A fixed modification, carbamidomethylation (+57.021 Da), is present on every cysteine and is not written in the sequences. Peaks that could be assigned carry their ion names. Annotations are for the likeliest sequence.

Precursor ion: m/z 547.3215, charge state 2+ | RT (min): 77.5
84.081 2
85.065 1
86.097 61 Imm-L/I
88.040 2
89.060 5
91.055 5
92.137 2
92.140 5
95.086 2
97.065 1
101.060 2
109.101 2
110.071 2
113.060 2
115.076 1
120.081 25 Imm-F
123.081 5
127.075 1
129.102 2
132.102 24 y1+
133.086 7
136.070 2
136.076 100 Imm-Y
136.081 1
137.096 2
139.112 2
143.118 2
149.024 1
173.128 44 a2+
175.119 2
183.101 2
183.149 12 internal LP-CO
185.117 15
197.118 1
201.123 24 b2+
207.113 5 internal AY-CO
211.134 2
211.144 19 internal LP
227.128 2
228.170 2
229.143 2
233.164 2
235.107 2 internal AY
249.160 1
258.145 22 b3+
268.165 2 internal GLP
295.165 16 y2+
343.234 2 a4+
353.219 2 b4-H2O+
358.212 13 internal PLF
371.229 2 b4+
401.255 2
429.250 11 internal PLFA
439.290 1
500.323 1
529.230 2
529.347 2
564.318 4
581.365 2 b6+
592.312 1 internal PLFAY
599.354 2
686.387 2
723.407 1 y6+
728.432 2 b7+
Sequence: SLGLPLFAYL 99%
Calculated mass: 1092.6219 Da | Precursor mass error: +6.0 ppm | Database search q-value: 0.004

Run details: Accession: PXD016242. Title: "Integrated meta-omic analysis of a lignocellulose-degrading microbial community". Conditions of this sample: organism: SEM1b microbial consortium (Ruminiclostridium thermocellum, Coprothermobacter proteolyticus, Methanothermobacter thermautotrophicus and others); material: cells from culture; medium: spruce cellulose medium; time: 38 h. The protease here was trypsin. Setup: Q Exactive, HCD.